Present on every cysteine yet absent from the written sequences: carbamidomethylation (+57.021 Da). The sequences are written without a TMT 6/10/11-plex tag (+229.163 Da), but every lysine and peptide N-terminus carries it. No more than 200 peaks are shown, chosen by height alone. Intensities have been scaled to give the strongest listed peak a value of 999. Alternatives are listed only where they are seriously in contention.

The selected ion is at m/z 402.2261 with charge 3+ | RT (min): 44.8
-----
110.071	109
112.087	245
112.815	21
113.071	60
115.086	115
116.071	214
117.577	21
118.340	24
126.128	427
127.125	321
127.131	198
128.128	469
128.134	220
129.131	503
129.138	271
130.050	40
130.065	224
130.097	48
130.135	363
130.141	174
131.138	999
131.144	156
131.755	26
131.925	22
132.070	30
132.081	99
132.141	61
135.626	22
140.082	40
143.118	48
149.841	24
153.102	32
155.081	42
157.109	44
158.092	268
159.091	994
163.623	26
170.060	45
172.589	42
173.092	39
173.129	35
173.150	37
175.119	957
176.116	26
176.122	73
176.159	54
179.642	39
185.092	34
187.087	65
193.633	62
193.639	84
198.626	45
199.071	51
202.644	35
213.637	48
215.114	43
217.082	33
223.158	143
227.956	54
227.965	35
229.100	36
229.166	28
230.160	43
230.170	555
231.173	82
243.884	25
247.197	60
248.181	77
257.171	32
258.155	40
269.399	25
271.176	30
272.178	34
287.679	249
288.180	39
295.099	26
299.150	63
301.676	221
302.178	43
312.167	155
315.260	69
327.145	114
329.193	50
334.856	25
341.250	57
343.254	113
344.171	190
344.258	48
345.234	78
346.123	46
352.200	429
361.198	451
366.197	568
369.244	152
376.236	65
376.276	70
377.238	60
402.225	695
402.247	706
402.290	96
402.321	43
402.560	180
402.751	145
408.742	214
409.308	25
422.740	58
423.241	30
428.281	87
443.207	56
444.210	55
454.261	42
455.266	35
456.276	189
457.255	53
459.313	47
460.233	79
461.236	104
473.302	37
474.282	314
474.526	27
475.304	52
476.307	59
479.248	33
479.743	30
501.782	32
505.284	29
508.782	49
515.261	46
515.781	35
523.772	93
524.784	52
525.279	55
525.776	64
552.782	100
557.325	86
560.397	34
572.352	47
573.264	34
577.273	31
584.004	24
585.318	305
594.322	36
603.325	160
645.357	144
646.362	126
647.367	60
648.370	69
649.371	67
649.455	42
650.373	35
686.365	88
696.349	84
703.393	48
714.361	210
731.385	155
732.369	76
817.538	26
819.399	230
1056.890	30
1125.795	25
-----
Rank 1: RSEELWR (near certain)
Precursor mass error: +0.1 ppm
Bonds covered: 6 of 6
Protein: Myosin-VIIa (ck, Q9V3Z6)
Precursor neutral mass: 1203.656 Da
Order not fixed by the main ion series: none
Peaks accounted for:
| m/z | ion |
|---|---|
| 112.087 | Imm-R-NH3 |
| 126.128 | reporter ion |
| 127.125 | reporter ion |
| 127.131 | reporter ion |
| 128.128 | reporter ion |
| 128.134 | reporter ion |
| 129.131 | reporter ion |
| 129.138 | reporter ion |
| 130.135 | reporter ion |
| 130.141 | reporter ion |
| 131.138 | reporter ion |
| 131.144 | reporter ion |
| 157.109 | y1-H2O |
| 158.092 | y1-NH3 |
| 159.091 | Imm-W |
| 172.589 | y2-NH3++ |
| 175.119 | y1 |
| 176.122 | y1 isotope |
| 193.639 | b1++ |
| 199.071 | int. SE-H2O |
| 217.082 | int. SE |
| 230.170 | tag ion |
| 231.173 | tag ion isotope |
| 301.676 | b3++ |
| 302.178 | b3++ isotope |
| 344.171 | y2-NH3 |
| 346.123 | int. SEE |
| 361.198 | y2 |
| 366.197 | b4++ |
| 402.225 | parent+++ |
| 422.740 | b5++ |
| 423.241 | b5++ isotope |
| 456.276 | b2-NH3 |
| 457.255 | y3-NH3 |
| 473.302 | b2 |
| 474.282 | y3 |
| 515.781 | b6++ |
| 585.318 | b3-NH3 |
| 603.325 | y4 |
| 703.393 | a4 |
| 714.361 | b4-NH3 |
| 731.385 | b4 |
| 732.369 | y5 |
| 819.399 | y6 |

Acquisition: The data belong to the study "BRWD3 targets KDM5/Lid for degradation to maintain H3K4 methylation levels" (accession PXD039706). The sample was sourced from Drosophila melanogaster. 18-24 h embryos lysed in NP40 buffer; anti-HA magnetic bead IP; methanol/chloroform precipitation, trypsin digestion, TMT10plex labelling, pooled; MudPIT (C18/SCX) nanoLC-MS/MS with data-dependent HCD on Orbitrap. Proteins were subjected to digestion with trypsin. Fragmentation was carried out by HCD, with Orbitrap Fusion as the instrument.